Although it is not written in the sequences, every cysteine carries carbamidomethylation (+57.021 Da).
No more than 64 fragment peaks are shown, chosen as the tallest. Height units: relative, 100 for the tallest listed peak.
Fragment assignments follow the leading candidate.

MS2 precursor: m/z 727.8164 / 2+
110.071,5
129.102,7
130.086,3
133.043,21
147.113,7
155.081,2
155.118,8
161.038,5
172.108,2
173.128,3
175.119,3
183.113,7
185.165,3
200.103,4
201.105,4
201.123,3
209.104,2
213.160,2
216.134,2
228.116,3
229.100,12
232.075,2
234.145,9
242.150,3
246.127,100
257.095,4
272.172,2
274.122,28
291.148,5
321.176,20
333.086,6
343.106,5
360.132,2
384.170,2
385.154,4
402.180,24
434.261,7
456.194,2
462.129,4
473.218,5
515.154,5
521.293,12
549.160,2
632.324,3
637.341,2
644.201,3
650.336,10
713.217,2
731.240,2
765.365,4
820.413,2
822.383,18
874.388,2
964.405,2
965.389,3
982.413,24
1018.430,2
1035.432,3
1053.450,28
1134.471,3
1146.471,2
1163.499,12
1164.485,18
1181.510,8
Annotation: y1 +K = 147.11 | y2 +S = 234.15 | y3 +S = 321.18 | y4 +L = 434.26 | y5 +S = 521.29 | y6 +E = 650.34 | y7 +D = 765.37 | y8 +G = 822.38 | y9 +C = 982.41 | y10 +A = 1053.45 | y11 +Q = 1181.51 | b2 +CL = 274.12 | b3 +Q = 402.18 | b4 +A = 473.22 | y1-H2O = 129.10 | y1-NH3 = 130.09 | y2-H2O = 216.13 | y6-H2O = 632.32 | y9-H2O = 964.41 | y9-NH3 = 965.39 | y10-H2O = 1035.43 | y11-H2O = 1163.50 | y11-NH3 = 1164.49 | b3-H2O = 384.17 | b3-NH3 = 385.15 | b4-NH3 = 456.19 | a1 = 133.04 | a2 = 246.13 | internal QA-CO = 172.11 | internal SL-CO = 173.13 | internal SL-H2O = 183.11 | internal QA = 200.10 | internal SL = 201.12 | internal AC = 232.08 | internal LQ = 242.15 | internal CGD = 333.09 | internal QAC = 360.13 | internal CGDE = 462.13
Top candidate: CLQACGDESLSSK 99%
Theoretical neutral mass: 1453.6177 Da
Backbone bonds with an ion: 11 of 12
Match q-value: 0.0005
Stretches of unproven order: C1-L2

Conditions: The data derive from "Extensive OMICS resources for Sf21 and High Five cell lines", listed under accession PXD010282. The study's record names Spodoptera frugiperda and Trichoplusia ni. Experimental condition: strain: Sf21; material: cells; extract: tryptic peptides, high pH reversed-phase prefractionated; method: MaxQuant Andromeda peak list, HCD FTMS. The digestion used trypsin. Fragment m/z values are singly charged equivalents where a charge could be assigned, and as recorded otherwise.